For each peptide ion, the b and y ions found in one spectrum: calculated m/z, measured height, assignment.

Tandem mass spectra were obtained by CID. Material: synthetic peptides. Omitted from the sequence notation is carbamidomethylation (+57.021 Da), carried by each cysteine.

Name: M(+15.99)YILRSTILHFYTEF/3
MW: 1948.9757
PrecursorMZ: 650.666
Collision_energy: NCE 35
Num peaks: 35
295.129 1 y2
311.106 1 b2
347.191 1 b5++
396.177 2 y3
422.187 1 y6++
424.190 1 b3
441.231 1 b7++
497.773 1 b8++
535.271 1 y8++
537.274 4 b4
554.315 3 b9++
559.240 2 y4
585.795 2 y9++
622.845 10 b10++
629.311 5 y10++
693.375 1 b5
696.379 2 b11++
706.308 1 y5
707.362 1 y11++
763.904 2 y12++
777.911 16 b12++
780.407 1 b6
820.446 6 y13++
828.434 17 b13++
843.367 1 y6
881.455 1 b7
892.956 100 b14++
901.977 1 y14++
956.451 1 y7
994.539 1 b8
1069.535 1 y8
1107.623 1 b9
1170.583 1 y9
1244.682 1 b10
1391.750 1 b11

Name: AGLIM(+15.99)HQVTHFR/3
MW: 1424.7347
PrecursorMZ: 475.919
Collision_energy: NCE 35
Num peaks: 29
175.119 2 y1
230.127 2 y3++
242.150 16 b3
280.651 4 y4++
320.168 1 b6++
322.187 6 y2
330.185 1 y5++
355.234 4 b4
384.197 5 b7++
394.214 5 y6++
433.731 100 b8++
459.246 16 y3
462.744 21 y7++
484.255 2 b9++
502.269 4 b5
536.261 60 y8++
552.785 4 b10++
560.294 39 y4
592.803 79 y9++
626.319 1 b11++
639.328 3 b6
649.345 43 y10++
659.362 4 y5
677.856 46 y11++
767.387 2 b7
787.421 3 y6
866.455 2 b8
924.480 2 y7
967.503 1 b9

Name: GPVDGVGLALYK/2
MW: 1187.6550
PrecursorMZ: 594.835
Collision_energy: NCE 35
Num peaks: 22
254.150 10 b3
310.176 15 y2
369.177 26 b4
382.239 1 y7++
423.260 14 y3
426.198 5 b5
468.263 1 y9++
494.297 25 y4
517.798 3 y10++
525.267 34 b6
566.324 10 y11++
582.288 4 b7
607.381 12 y5
664.403 100 y6
695.372 7 b8
763.471 17 y7
766.409 8 b9
820.493 49 y8
879.493 15 b10
935.520 76 y9
1034.588 16 y10
1042.557 11 b11

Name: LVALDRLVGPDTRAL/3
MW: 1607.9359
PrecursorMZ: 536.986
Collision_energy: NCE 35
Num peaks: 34
203.139 1 y2
213.160 6 b2
284.197 1 b3
288.161 1 y5++
334.708 1 b6++
336.687 5 y6++
359.240 1 y3
365.198 9 y7++
391.250 2 b7++
397.281 1 b4
414.732 1 y8++
440.784 5 b8++
460.288 2 y4
469.295 2 b9++
471.274 3 y9++
512.308 1 b5
517.821 2 b10++
549.325 1 y10++
575.315 1 y5
575.335 1 b11++
606.838 8 y11++
663.380 8 y12++
668.409 1 b6
672.367 2 y6
698.899 100 y13++
703.909 1 b13++
729.389 9 y7
739.428 1 b14++
748.433 3 y14++
781.493 2 b7
828.457 1 y8
880.561 4 b8
937.583 1 b9
941.541 1 y9

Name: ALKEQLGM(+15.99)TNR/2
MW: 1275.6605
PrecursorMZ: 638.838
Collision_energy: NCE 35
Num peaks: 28
185.128 1 b2
285.666 1 b5++
289.162 3 y2
297.637 1 y5++
313.223 5 b3
342.208 1 b6++
354.179 1 y6++
390.210 9 y3
418.208 1 y7++
442.266 21 b4
444.236 1 b8++
482.729 2 y8++
537.245 8 y4
546.777 100 y9++
551.782 1 b10++
570.325 9 b5
594.266 54 y5
603.319 11 y10++
683.409 22 b6
707.350 26 y6
740.430 4 b7
835.409 38 y7
887.466 5 b8
964.452 61 y8
988.513 2 b9
1092.547 7 y9
1102.556 3 b10
1205.631 1 y10

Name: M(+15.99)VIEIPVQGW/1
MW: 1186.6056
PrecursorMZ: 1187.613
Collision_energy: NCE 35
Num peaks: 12
360.195 1 b3
390.177 5 y3
489.238 8 b4
489.246 8 y4
586.298 100 y5
602.322 16 b5
699.375 9 b6
699.382 9 y6
798.443 4 b7
828.425 3 y7
926.502 9 b8
983.523 6 b9

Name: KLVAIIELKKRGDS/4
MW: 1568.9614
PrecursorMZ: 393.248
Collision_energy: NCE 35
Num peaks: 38
171.131 1 b3++
206.650 1 b4++
221.077 1 y2
242.186 1 b2
263.192 1 b5++
268.496 3 y7+++
278.098 1 y3
281.651 1 y5++
311.510 3 y8+++
319.734 1 b6++
341.255 7 b3
345.698 2 y6++
349.205 49 y9+++
379.597 1 b10+++
386.900 5 y10+++
402.240 15 y7++
410.579 3 y11+++
412.292 35 b4
431.631 1 b11+++
434.199 1 y4
443.601 6 y12+++
450.638 1 b12+++
466.762 99 y8++
481.296 10 y13+++
504.844 3 b9++
523.304 100 y9++
525.376 32 b5
562.294 2 y5
568.892 1 b10++
579.846 10 y10++
615.364 15 y11++
638.460 2 b6
664.898 1 y12++
690.389 1 y6
767.503 1 b7
803.473 1 y7
880.587 1 b8
932.516 1 y8

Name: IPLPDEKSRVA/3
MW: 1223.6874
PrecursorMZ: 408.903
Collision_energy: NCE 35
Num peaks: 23
173.116 1 y3++
189.123 1 y2
211.144 5 b2
216.632 1 y4++
280.679 2 y5++
324.228 2 b3
345.201 35 y6++
345.224 35 y3
397.226 2 b7++
402.714 5 y7++
421.281 1 b4
432.257 2 y4
440.742 1 b8++
451.241 15 y8++
507.783 34 y9++
518.793 1 b9++
536.308 22 b5
556.309 100 y10++
560.352 1 y5
665.350 1 b6
689.394 2 y6
804.421 1 y7
901.474 1 y8

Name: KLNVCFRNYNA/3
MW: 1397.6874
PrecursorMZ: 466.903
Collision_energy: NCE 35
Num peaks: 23
204.098 1 y2
228.152 1 b4++
242.186 3 b2
308.168 8 b5++
319.156 1 y5++
356.229 1 b3
367.161 1 y3
381.702 1 b6++
392.690 2 y6++
455.298 39 b4
459.753 3 b7++
481.204 1 y4
516.774 8 b8++
522.240 1 y8++
579.261 1 y9++
598.306 29 b9++
615.328 2 b5
635.803 3 y10++
637.305 1 y5
655.327 100 b10++
762.397 1 b6
784.374 1 y6
918.498 1 b7

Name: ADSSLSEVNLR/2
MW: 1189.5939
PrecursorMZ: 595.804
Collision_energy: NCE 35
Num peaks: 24
175.119 3 y1
187.071 3 b2
274.103 5 b3
288.203 5 y2
359.198 1 y6++
361.135 2 b4
402.246 25 y3
415.740 2 y7++
459.256 1 y8++
474.219 28 b5
501.314 26 y4
502.772 18 y9++
560.286 2 y10++
561.251 8 b6
630.357 24 y5
690.294 9 b7
717.389 100 y6
789.362 10 b8
830.473 20 y7
903.405 4 b9
917.505 8 y8
1004.537 6 y9
1016.490 5 b10
1119.564 1 y10

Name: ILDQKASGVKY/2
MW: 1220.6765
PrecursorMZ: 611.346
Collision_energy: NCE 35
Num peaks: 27
182.081 4 y1
227.175 19 b2
277.153 1 y5++
310.176 36 y2
335.200 1 b6++
342.202 17 b3
407.227 3 b8++
409.245 4 y3
440.748 18 y8++
456.761 1 b9++
466.266 11 y4
470.261 13 b4
498.261 66 y9++
520.809 83 b10++
553.298 20 y5
554.803 50 y10++
598.356 12 b5
624.335 22 y6
669.393 14 b6
752.430 17 y7
756.425 8 b7
813.446 4 b8
880.489 28 y8
912.515 100 b9
995.516 59 y9
1040.610 9 b10
1108.600 4 y10

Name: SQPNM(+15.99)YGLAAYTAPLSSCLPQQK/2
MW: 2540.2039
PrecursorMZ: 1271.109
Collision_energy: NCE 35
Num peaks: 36
403.230 1 y3
427.194 1 b4
500.283 15 y4
574.229 1 b5
613.367 2 y5
665.345 1 y12++
737.292 2 b6
773.397 3 y6
782.395 1 y14++
794.314 1 b7
860.429 7 y7
874.456 1 y16++
902.967 1 y17++
907.398 4 b8
947.461 10 y8
978.435 7 b9
984.498 1 y18++
1049.472 10 b10
1060.546 1 y9
1157.598 100 y10
1212.535 11 b11
1228.635 33 y11
1313.583 7 b12
1329.683 35 y12
1384.620 18 b13
1481.673 1 b14
1492.746 38 y13
1563.784 32 y14
1594.757 3 b15
1634.821 22 y15
1681.789 2 b16
1747.905 4 y16
1768.821 1 b17
1804.926 11 y17
1928.852 1 b18
1967.990 5 y18